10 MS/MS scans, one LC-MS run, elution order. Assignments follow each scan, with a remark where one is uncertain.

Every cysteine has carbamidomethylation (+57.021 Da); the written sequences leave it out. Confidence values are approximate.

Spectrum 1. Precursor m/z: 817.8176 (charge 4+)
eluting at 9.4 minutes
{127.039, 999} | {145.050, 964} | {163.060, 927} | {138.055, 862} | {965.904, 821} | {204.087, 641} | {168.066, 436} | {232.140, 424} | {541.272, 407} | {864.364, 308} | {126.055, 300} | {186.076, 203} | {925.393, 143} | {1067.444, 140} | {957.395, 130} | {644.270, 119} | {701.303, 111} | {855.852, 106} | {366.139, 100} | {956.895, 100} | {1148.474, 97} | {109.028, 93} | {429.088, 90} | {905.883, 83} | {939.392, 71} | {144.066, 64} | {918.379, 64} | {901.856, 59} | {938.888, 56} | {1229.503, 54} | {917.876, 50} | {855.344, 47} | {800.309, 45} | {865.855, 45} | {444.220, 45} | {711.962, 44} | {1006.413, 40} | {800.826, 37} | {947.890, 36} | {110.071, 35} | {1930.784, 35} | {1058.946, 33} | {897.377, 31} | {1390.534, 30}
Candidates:
- KPCN[+1540.5285]TSDSHCPPDGR (prob. 90%)
Peak identities:
{127.039, 999} "?" | {145.050, 964} "?" | {163.060, 927} "?" | {138.055, 862} "HexNAc fragment oxonium" | {965.904, 821} "Y1^2+" | {204.087, 641} "HexNAc oxonium" | {168.066, 436} "HexNAc-2H2O oxonium" | {232.140, 424} "y2" | {541.272, 407} "y5" | {864.364, 308} "Y0^2+" | {126.055, 300} "?" | {186.076, 203} "HexNAc-H2O oxonium" | {925.393, 143} "y8" | {1067.444, 140} "Y2^2+" | {957.395, 130} "?" | {644.270, 119} "Y1^3+" | {701.303, 111} "y6" | {855.852, 106} "?" | {366.139, 100} "HexHexNAc oxonium" | {956.895, 100} "?" | {1148.474, 97} "Y3^2+" | {109.028, 93} "?" | {429.088, 90} "?" | {905.883, 83} "?" | {939.392, 71} "?" | {144.066, 64} "HexNAc fragment oxonium" | {918.379, 64} "?" | {901.856, 59} "?" | {938.888, 56} "?" | {1229.503, 54} "Y4^2+" | {917.876, 50} "?" | {855.344, 47} "?" | {800.309, 45} "y14^2+" | {865.855, 45} "?" | {444.220, 45} "y4" | {711.962, 44} "Y2^3+" | {1006.413, 40} "?" | {800.826, 37} "?" | {947.890, 36} "?" | {110.071, 35} "imm H" | {1930.784, 35} "Y1" | {1058.946, 33} "?" | {897.377, 31} "?" | {1390.534, 30} "?"

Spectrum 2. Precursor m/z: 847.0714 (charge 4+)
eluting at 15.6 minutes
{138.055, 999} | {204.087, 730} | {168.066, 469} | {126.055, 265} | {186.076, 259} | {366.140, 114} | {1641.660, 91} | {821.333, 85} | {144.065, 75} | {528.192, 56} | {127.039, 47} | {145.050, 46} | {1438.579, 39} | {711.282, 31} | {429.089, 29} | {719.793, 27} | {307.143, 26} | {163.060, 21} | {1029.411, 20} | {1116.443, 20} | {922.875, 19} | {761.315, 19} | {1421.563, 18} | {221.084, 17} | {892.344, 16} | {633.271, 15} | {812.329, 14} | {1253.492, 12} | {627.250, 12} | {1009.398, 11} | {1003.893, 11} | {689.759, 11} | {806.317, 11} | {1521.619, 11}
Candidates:
- AN[+1946.6873]HSHSGDYYCK (prob. 90%)
Peak identities:
{138.055, 999} "HexNAc fragment oxonium" | {204.087, 730} "HexNAc oxonium" | {168.066, 469} "HexNAc-2H2O oxonium" | {126.055, 265} "?" | {186.076, 259} "HexNAc-H2O oxonium" | {366.140, 114} "HexHexNAc oxonium" | {1641.660, 91} "Y1" | {821.333, 85} "Y1^2+" | {144.065, 75} "HexNAc fragment oxonium" | {528.192, 56} "Hex2HexNAc oxonium" | {127.039, 47} "?" | {145.050, 46} "?" | {1438.579, 39} "Y0" | {711.282, 31} "?" | {429.089, 29} "?" | {719.793, 27} "Y0^2+" | {307.143, 26} "y2" | {163.060, 21} "?" | {1029.411, 20} "y8" | {1116.443, 20} "y9" | {922.875, 19} "Y2^2+" | {761.315, 19} "?" | {1421.563, 18} "?" | {221.084, 17} "?" | {892.344, 16} "y7" | {633.271, 15} "y4" | {812.329, 14} "?" | {1253.492, 12} "y10" | {627.250, 12} "y10^2+" | {1009.398, 11} "?" | {1003.893, 11} "Y3^2+" | {689.759, 11} "?" | {806.317, 11} "b8" | {1521.619, 11} "?"

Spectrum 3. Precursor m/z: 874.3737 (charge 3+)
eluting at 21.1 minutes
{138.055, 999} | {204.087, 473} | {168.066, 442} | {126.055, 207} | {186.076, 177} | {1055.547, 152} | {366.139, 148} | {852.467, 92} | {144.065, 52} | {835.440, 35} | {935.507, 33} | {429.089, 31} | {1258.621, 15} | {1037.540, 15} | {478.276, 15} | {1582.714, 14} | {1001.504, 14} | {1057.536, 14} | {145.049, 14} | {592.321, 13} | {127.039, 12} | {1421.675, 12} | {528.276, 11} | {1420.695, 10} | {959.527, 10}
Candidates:
- GLIGHNNK carrying about 1769 Da of N-glycan of unsettled composition (prob. 90%)
Peak identities:
{138.055, 999} "HexNAc fragment oxonium" | {204.087, 473} "HexNAc oxonium" | {168.066, 442} "HexNAc-2H2O oxonium" | {126.055, 207} "?" | {186.076, 177} "HexNAc-H2O oxonium" | {1055.547, 152} "Y1" | {366.139, 148} "HexHexNAc oxonium" | {852.467, 92} "Y0" | {144.065, 52} "HexNAc fragment oxonium" | {835.440, 35} "?" | {935.507, 33} "?" | {429.089, 31} "?" | {1258.621, 15} "Y2" | {1037.540, 15} "?" | {478.276, 15} "b5" | {1582.714, 14} "Y4" | {1001.504, 14} "?" | {1057.536, 14} "?" | {145.049, 14} "?" | {592.321, 13} "b6" | {127.039, 12} "?" | {1421.675, 12} "?" | {528.276, 11} "Y1^2+" | {1420.695, 10} "Y3" | {959.527, 10} "?"

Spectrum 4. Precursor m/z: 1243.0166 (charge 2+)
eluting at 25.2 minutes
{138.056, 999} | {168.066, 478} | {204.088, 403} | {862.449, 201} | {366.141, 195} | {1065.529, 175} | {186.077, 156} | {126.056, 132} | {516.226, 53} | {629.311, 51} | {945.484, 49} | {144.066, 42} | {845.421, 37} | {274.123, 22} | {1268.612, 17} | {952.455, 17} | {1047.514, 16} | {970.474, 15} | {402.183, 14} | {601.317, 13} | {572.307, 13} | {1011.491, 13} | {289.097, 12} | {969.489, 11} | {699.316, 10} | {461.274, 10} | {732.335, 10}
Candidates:
- ICQN[+1622.5816]LSK (prob. 90%)
Peak identities:
{138.056, 999} "HexNAc fragment oxonium" | {168.066, 478} "HexNAc-2H2O oxonium" | {204.088, 403} "HexNAc oxonium" | {862.449, 201} "Y0" | {366.141, 195} "HexHexNAc oxonium" | {1065.529, 175} "Y1" | {186.077, 156} "HexNAc-H2O oxonium" | {126.056, 132} "?" | {516.226, 53} "b4" | {629.311, 51} "b5" | {945.484, 49} "?" | {144.066, 42} "HexNAc fragment oxonium" | {845.421, 37} "?" | {274.123, 22} "b2" | {1268.612, 17} "Y2" | {952.455, 17} "?" | {1047.514, 16} "?" | {970.474, 15} "?" | {402.183, 14} "b3" | {601.317, 13} "a5" | {572.307, 13} "y5-17" | {1011.491, 13} "?" | {289.097, 12} "internal-CQ" | {969.489, 11} "?" | {699.316, 10} "b6-17" | {461.274, 10} "y4" | {732.335, 10} "y6-17"

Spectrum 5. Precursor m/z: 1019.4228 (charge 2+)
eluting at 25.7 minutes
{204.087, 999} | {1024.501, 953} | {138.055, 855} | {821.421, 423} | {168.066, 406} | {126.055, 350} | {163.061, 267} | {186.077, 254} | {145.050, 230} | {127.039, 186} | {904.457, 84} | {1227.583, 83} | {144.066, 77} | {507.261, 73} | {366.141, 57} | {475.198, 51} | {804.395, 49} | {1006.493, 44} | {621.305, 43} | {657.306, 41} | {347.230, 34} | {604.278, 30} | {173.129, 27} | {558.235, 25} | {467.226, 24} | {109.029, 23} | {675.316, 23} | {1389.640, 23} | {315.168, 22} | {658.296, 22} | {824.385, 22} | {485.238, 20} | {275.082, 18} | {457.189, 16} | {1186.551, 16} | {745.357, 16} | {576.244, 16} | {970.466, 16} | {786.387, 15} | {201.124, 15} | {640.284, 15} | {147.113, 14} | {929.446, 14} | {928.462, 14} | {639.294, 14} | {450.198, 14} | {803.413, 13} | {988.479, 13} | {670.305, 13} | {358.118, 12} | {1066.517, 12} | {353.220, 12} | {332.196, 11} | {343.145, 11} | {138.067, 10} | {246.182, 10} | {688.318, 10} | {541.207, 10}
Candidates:
- SLN[+1216.4229]CTVK (prob. 90%)
Peak identities:
{204.087, 999} "HexNAc oxonium" | {1024.501, 953} "Y1" | {138.055, 855} "HexNAc fragment oxonium" | {821.421, 423} "Y0" | {168.066, 406} "HexNAc-2H2O oxonium" | {126.055, 350} "?" | {163.061, 267} "?" | {186.077, 254} "HexNAc-H2O oxonium" | {145.050, 230} "?" | {127.039, 186} "?" | {904.457, 84} "?" | {1227.583, 83} "Y2" | {144.066, 77} "HexNAc fragment oxonium" | {507.261, 73} "y4" | {366.141, 57} "HexHexNAc oxonium" | {475.198, 51} "b4" | {804.395, 49} "?" | {1006.493, 44} "?" | {621.305, 43} "y5" | {657.306, 41} "b6-18" | {347.230, 34} "y3" | {604.278, 30} "y5-17" | {173.129, 27} "a2" | {558.235, 25} "b5-18" | {467.226, 24} "?" | {109.029, 23} "?" | {675.316, 23} "b6" | {1389.640, 23} "Y3" | {315.168, 22} "b3" | {658.296, 22} "?" | {824.385, 22} "?" | {485.238, 20} "?" | {275.082, 18} "internal-NC" | {457.189, 16} "b4-18" | {1186.551, 16} "?" | {745.357, 16} "?" | {576.244, 16} "b5" | {970.466, 16} "?" | {786.387, 15} "?" | {201.124, 15} "b2" | {640.284, 15} "?" | {147.113, 14} "y1" | {929.446, 14} "?" | {928.462, 14} "?" | {639.294, 14} "?" | {450.198, 14} "?" | {803.413, 13} "?" | {988.479, 13} "?" | {670.305, 13} "?" | {358.118, 12} "?" | {1066.517, 12} "?" | {353.220, 12} "?" | {332.196, 11} "?" | {343.145, 11} "?" | {138.067, 10} "?" | {246.182, 10} "y2" | {688.318, 10} "?" | {541.207, 10} "?"

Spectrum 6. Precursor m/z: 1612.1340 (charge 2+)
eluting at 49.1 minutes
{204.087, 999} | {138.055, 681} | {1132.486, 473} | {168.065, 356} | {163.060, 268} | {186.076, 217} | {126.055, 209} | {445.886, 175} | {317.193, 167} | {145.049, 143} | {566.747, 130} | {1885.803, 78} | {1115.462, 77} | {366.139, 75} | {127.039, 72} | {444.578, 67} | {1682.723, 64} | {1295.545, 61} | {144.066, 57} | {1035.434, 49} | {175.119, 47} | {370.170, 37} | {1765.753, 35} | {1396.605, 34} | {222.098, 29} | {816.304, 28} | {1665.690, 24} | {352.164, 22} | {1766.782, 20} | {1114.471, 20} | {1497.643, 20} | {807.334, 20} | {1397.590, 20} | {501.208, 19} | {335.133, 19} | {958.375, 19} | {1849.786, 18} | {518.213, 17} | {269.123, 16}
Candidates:
- N[+1540.5285]ATTYPPMCSQDAAR (prob. 90%)
Peak identities:
{204.087, 999} "HexNAc oxonium" | {138.055, 681} "HexNAc fragment oxonium" | {1132.486, 473} "y10" | {168.065, 356} "HexNAc-2H2O oxonium" | {163.060, 268} "?" | {186.076, 217} "HexNAc-H2O oxonium" | {126.055, 209} "?" | {445.886, 175} "?" | {317.193, 167} "y3" | {145.049, 143} "?" | {566.747, 130} "y10^2+" | {1885.803, 78} "Y1" | {1115.462, 77} "y10-17" | {366.139, 75} "HexHexNAc oxonium" | {127.039, 72} "?" | {444.578, 67} "?" | {1682.723, 64} "Y0" | {1295.545, 61} "y11" | {144.066, 57} "HexNAc fragment oxonium" | {1035.434, 49} "y9" | {175.119, 47} "y1" | {370.170, 37} "b4-18" | {1765.753, 35} "?" | {1396.605, 34} "y12" | {222.098, 29} "?" | {816.304, 28} "?" | {1665.690, 24} "?" | {352.164, 22} "?" | {1766.782, 20} "?" | {1114.471, 20} "y10-18" | {1497.643, 20} "y13" | {807.334, 20} "y7" | {1397.590, 20} "?" | {501.208, 19} "?" | {335.133, 19} "?" | {958.375, 19} "?" | {1849.786, 18} "?" | {518.213, 17} "?" | {269.123, 16} "b3-18"

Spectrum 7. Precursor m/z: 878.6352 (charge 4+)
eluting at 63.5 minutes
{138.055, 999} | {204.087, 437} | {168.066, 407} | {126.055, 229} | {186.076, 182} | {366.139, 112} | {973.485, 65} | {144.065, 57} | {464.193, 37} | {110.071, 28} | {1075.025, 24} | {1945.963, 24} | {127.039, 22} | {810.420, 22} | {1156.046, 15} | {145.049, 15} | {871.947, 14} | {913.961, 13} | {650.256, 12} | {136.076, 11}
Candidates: not identified

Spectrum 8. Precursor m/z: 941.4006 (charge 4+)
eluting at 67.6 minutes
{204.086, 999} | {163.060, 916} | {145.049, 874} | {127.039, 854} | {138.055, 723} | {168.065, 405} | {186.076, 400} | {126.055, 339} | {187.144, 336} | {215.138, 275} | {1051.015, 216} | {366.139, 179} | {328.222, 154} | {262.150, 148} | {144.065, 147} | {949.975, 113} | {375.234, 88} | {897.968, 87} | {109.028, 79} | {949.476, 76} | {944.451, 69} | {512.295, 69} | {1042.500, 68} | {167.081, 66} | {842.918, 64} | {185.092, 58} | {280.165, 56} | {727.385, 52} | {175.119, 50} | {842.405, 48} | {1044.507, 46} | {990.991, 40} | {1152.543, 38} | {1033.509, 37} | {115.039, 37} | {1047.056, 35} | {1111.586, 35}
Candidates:
- TILVDNNTWNNTHISR with an N-glycan of composition HexNAc2Hex9 (+1864.634 Da); the site is not settled (prob. 90%)
Peak identities:
{204.086, 999} "HexNAc oxonium" | {163.060, 916} "?" | {145.049, 874} "?" | {127.039, 854} "?" | {138.055, 723} "HexNAc fragment oxonium" | {168.065, 405} "HexNAc-2H2O oxonium" | {186.076, 400} "HexNAc-H2O oxonium" | {126.055, 339} "?" | {187.144, 336} "a2" | {215.138, 275} "b2" | {1051.015, 216} "Y1^2+" | {366.139, 179} "HexHexNAc oxonium" | {328.222, 154} "b3" | {262.150, 148} "y2" | {144.065, 147} "HexNAc fragment oxonium" | {949.975, 113} "Y0^2+ isotope" | {375.234, 88} "y3" | {897.968, 87} "?" | {109.028, 79} "?" | {949.476, 76} "Y0^2+" | {944.451, 69} "?" | {512.295, 69} "y4" | {1042.500, 68} "?" | {167.081, 66} "?" | {842.918, 64} "?" | {185.092, 58} "?" | {280.165, 56} "?" | {727.385, 52} "y6" | {175.119, 50} "y1" | {842.405, 48} "y14^2+" | {1044.507, 46} "?" | {990.991, 40} "?" | {1152.543, 38} "?" | {1033.509, 37} "?" | {115.039, 37} "?" | {1047.056, 35} "?" | {1111.586, 35} "?"

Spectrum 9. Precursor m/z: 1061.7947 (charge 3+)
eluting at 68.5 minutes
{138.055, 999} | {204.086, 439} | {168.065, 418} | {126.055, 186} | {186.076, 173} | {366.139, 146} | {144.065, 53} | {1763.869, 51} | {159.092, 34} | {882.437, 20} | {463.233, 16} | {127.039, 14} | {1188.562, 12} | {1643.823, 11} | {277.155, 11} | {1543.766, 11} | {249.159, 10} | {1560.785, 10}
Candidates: no confident match

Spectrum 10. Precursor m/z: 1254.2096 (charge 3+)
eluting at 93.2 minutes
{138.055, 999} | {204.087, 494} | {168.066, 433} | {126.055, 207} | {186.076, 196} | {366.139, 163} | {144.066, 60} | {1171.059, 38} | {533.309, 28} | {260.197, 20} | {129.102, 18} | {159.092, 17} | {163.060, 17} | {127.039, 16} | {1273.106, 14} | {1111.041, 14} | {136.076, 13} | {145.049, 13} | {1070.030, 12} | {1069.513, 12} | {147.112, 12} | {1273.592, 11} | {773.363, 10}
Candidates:
- MGDREALGN[+1622.5816]ASQLFDSWLK (prob. 90%)
Peak identities:
{138.055, 999} "HexNAc fragment oxonium" | {204.087, 494} "HexNAc oxonium" | {168.066, 433} "HexNAc-2H2O oxonium" | {126.055, 207} "?" | {186.076, 196} "HexNAc-H2O oxonium" | {366.139, 163} "HexHexNAc oxonium" | {144.066, 60} "HexNAc fragment oxonium" | {1171.059, 38} "Y1^2+" | {533.309, 28} "y4" | {260.197, 20} "y2" | {129.102, 18} "y1-18" | {159.092, 17} "imm W" | {163.060, 17} "?" | {127.039, 16} "?" | {1273.106, 14} "?" | {1111.041, 14} "?" | {136.076, 13} "?" | {145.049, 13} "?" | {1070.030, 12} "?" | {1069.513, 12} "Y0^2+" | {147.112, 12} "y1" | {1273.592, 11} "?" | {773.363, 10} "b7"

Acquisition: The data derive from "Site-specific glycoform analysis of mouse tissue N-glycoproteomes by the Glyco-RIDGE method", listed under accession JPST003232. Species of origin: Mus musculus. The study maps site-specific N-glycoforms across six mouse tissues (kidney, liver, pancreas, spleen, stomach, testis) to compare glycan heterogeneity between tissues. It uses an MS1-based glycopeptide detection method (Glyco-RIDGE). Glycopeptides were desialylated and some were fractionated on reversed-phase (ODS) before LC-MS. Sample details: material: liver. Digestion protease: trypsin. Note that the instrument was LTQ Orbitrap Velos.